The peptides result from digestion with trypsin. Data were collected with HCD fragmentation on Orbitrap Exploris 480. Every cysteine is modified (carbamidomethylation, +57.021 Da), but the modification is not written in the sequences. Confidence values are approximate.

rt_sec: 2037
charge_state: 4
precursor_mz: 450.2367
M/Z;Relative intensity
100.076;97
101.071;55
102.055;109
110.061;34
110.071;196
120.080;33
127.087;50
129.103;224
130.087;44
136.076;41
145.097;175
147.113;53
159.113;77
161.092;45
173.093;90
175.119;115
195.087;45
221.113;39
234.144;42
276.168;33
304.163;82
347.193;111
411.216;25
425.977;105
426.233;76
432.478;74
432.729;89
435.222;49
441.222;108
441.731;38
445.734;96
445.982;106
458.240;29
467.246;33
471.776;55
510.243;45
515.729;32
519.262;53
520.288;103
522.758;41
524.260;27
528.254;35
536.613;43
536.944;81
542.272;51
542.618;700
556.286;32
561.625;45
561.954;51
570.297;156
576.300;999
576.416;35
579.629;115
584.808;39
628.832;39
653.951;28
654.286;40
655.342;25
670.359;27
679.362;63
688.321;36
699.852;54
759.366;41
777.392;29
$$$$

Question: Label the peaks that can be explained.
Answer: 175.119 y1 +R, 304.163 y2 +E, 441.222 y3 +H, 221.113 y3(2+), 542.272 y4 +T, 520.288 y8(2+), 347.193 y8(3+), 584.808 y9(2+) +E, 699.852 y11(2+) +TE, 542.618 y13(3+) +AR, 576.300 y14(3+) +T, 432.478 y14(4+), 173.093 b2 +AT, 759.366 b7, 522.758 b9(2+) +ER, 628.832 b11(2+) +VI, 679.362 b12(2+) +T, 524.260 y4-18, 670.359 b12-18(2+), 145.097 a2, 445.734 precursor-18(4+), 445.982 precursor-17(4+), 458.240 int ARTE, 102.055 E immonium, 110.071 H immonium, 432.729 y14(4+) M+1

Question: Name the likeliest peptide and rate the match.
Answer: ATARTEEERVITHER (confident)